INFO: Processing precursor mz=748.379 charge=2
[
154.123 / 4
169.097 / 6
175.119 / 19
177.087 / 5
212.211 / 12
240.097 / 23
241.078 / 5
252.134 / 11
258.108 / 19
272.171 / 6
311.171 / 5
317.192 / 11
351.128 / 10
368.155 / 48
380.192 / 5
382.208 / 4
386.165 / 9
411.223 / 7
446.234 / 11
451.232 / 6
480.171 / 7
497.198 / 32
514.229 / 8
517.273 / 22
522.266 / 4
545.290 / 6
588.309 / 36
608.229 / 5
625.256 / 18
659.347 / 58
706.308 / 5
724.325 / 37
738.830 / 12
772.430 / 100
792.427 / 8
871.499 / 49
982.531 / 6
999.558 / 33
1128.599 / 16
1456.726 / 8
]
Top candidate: [Gln->pyro-Glu]-QQQEQVLAAAEAAR (confidence 0.99)
Monoisotopic mass: 1494.7427 Da
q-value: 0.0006
Taxon: Chlamydomonas reinhardtii
Residues the ladder does not order: Q1-Q2
Assignments: y1 = 175.119, y3 = 317.192, y4 = 446.234, y5 = 517.273, y6 = 588.309, y7 = 659.347, y8 = 772.430, y9 = 871.499, y10 = 999.558, y11 = 1128.599, b2 = 240.097, b3 = 368.155, b4 = 497.198, b5 = 625.256, b6 = 724.325, y10-NH3 = 982.531, b3-NH3 = 351.128, b4-NH3 = 480.171, b5-NH3 = 608.229, b6-H2O = 706.308, internal-QE = 258.108, internal-QQE = 386.165

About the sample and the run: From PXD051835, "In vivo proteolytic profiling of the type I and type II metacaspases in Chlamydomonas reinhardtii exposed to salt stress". Species: Chlamydomonas reinhardtii. Digestion was done with trypsin. Acquisition was done on Q Exactive HF.